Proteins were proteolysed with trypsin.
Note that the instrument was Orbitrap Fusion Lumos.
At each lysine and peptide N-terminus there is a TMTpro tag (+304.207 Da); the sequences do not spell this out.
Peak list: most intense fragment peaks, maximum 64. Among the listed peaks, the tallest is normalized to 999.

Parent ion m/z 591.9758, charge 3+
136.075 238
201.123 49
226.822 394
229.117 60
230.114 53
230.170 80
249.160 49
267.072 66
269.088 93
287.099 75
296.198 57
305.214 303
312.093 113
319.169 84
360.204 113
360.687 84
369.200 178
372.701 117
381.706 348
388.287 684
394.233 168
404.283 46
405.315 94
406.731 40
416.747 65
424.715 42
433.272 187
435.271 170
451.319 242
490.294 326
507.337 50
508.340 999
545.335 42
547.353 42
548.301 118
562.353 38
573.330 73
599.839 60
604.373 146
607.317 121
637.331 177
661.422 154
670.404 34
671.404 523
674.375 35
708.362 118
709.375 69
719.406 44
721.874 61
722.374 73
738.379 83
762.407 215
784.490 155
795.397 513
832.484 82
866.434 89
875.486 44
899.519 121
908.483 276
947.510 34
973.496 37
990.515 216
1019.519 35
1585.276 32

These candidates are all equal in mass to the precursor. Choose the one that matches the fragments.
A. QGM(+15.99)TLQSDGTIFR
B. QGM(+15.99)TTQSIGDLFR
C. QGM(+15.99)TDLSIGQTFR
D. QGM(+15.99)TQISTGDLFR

(D)

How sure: almost certain, 99%
Annotation: intact tag 305.214 | b(1)+ 433.272 | y(3)+ 435.271 | b(2)+ 490.294 | b(3)-CH4SO+ 573.330 | y(5)+ 607.317 | b(3)+ 637.331 | b(4)-CH4SO+ 674.375 | y(6)+ 708.362 | b(4)+ 738.379 | y(7)+ 795.397 | b(5)+ 866.434 | y(8)+ 908.483 | y(9)-NH3+ 1019.519